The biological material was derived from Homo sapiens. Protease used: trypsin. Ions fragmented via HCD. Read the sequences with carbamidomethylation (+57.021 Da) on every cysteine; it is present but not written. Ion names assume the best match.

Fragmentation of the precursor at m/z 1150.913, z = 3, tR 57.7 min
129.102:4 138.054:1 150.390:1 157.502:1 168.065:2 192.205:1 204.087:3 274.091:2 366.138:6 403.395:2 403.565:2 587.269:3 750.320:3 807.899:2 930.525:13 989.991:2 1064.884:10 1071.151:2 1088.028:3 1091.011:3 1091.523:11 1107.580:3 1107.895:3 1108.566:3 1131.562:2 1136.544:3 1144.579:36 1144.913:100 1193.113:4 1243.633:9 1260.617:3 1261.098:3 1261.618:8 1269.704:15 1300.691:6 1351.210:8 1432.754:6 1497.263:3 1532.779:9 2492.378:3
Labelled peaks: y1-H2O = 129.102; b5 = 587.269; b6 = 750.320; y8 = 930.525; y28+++ = 1064.884; b19++ = 1091.523; y29+++ = 1107.895; b10 = 1136.544; precursor-H2O+++ = 1144.913; b22++ = 1261.098; y11 = 1269.704; y23++ = 1300.691; y24++ = 1351.210; y25++ = 1432.754; y26++ = 1497.263; y27++ = 1532.779
Best hit: EEKAEYTLTAQ(deam)AVDWETSKPLEPPSEFIIK
Posterior probability: 80%
Could also be: EEKAEYTLTAQAVDWETSKPLEPPSEFIIK as its M+1 isotope, 5%
Either deamidation, or the instrument picked a heavier isotope.
From protein: Cadherin-8 (CDH8, P55286)
Taxon: Homo sapiens